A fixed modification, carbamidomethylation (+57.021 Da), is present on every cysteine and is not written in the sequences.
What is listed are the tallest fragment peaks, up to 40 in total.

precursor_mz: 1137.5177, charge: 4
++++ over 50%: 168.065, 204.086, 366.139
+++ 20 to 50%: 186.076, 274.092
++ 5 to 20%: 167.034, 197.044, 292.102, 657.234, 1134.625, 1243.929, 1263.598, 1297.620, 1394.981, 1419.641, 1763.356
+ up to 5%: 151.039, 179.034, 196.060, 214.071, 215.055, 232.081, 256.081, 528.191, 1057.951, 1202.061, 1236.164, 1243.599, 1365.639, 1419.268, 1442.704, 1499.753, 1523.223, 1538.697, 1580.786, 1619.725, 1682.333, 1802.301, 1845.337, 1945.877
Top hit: unknown
Neutral mass: 4546.042 Da

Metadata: Digestion: trypsin. The experiment used HCD for fragmentation.